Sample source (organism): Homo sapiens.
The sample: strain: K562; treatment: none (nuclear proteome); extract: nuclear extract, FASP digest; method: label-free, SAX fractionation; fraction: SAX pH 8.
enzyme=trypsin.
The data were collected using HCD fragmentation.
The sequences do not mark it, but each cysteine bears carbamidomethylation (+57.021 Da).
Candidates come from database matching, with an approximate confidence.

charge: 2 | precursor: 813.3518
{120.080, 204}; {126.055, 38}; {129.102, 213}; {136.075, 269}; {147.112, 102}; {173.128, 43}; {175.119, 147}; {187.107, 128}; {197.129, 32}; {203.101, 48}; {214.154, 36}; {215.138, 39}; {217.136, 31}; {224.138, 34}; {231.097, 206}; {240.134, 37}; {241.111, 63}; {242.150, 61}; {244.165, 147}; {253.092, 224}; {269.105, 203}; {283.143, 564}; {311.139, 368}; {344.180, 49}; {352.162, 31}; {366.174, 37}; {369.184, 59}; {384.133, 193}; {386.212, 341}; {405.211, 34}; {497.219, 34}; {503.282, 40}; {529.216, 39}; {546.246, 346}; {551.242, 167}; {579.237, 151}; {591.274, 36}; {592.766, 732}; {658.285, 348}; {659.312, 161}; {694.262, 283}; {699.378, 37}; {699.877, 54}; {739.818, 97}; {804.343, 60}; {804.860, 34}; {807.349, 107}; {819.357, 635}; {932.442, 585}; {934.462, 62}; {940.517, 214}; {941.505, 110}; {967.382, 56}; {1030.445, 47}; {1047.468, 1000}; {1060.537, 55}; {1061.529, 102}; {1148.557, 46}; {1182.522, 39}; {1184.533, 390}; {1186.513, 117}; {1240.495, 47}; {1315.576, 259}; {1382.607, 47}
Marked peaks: 175.12 y1; 386.21 y3; 546.25 y4; 819.36 y6; 932.44 y7; 1047.47 y8; 1184.53 y9; 592.77 y9++; 1315.58 y10; 658.29 y10++; 739.82 y11++; 311.14 b2; 579.24 b4; 694.26 b5; 807.35 b6; 967.38 b7; 1240.50 b9; 369.18 y3-NH3; 529.22 y4-NH3; 1030.45 y8-NH3; 283.14 a2; 551.24 a4; 804.34 precursor-H2O++; 241.11 MH-CO internal; 253.09 HD internal; 269.11 MH internal; 366.17 HDI internal; 384.13 MHD internal; 497.22 MHDI internal; 120.08 immonium F; 136.08 immonium Y
Top candidate: FYMHDICICPNR
Confidence: high
Close rivals: none
PTMs: only the fixed ones | Chemical formula: C70H104N20O19S3 | Monoisotopic mass: 1624.6949 Da | Error: -3.6 ppm | Matched intensity: 77% | Cleavages seen: 10 of 11 | Taxon: Homo sapiens | Precursor neutral mass: 1624.689 Da